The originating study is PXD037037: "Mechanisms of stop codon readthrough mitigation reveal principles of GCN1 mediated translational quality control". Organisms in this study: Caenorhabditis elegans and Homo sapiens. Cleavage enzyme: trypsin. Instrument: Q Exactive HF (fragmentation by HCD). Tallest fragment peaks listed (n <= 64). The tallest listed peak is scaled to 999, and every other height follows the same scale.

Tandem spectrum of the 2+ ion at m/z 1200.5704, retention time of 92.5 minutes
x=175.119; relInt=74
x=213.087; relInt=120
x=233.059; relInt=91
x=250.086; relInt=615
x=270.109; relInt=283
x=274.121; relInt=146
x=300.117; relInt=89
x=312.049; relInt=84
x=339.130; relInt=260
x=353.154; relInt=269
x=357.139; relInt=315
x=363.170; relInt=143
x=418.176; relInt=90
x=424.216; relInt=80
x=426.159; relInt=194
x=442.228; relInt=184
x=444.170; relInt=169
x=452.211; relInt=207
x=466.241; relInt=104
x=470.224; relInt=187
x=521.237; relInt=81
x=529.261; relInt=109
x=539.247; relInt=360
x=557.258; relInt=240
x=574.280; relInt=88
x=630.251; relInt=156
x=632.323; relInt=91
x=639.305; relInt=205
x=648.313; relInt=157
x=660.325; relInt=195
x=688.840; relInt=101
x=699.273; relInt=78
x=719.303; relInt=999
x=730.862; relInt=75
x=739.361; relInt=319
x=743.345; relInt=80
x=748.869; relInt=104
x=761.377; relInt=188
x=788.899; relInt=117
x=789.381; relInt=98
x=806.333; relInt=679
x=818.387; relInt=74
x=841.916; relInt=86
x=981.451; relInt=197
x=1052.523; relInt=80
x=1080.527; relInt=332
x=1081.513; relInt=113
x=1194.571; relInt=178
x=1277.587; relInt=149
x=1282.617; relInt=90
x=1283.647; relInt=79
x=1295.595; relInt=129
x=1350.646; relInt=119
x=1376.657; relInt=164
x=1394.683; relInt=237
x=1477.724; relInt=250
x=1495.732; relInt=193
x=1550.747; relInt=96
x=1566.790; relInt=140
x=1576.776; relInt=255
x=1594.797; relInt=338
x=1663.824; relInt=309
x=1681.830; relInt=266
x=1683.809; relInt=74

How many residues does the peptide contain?
Length: 23 residues.

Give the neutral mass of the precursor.
2399.126 Da, from (m/z − 1.00728) × 2.

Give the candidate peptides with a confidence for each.
TNHIGHTGYVNTVTVSPDGSLC[Carbamidomethyl]A (99%)

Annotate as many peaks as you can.
int PD: 213.087
y2: 250.086
int PDG: 270.109
int LC[Carbamidomethyl]: 274.121
int SPD: 300.117
b3: 353.154
int SPDG: 357.139
y3: 363.170
int GSLC[Carbamidomethyl]: 418.176
b4: 466.241
int PDGSL: 470.224
int PDGSLC[Carbamidomethyl]: 630.251
a6: 632.323
b12-H2O 2+: 639.305
b12 2+: 648.313
b6: 660.325
b13-H2O 2+: 688.840
y7: 719.303
b14-H2O 2+: 739.361
b7-H2O: 743.345
b7: 761.377
b15-H2O 2+: 788.899
b15-NH3 2+: 789.381
y8: 806.333
b8: 818.387
b9: 981.451
a10: 1052.523
b10: 1080.527
b11: 1194.571
b12-H2O: 1277.587
b12: 1295.595
b13-H2O: 1376.657
b13: 1394.683
b14-H2O: 1477.724
b14: 1495.732
b15-H2O: 1576.776
b15: 1594.797
b16-H2O: 1663.824
b16: 1681.830

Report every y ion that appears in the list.
y2, y3, y7 and y8.

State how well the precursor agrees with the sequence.
The mass error is +3.6 ppm, as the calculated m/z is 1200.5661.

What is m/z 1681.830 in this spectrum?
The peak at m/z 1681.830 comes from b16, that is, the first 16 residues (TNHIGHTGYVNTVTVS), charge 1+.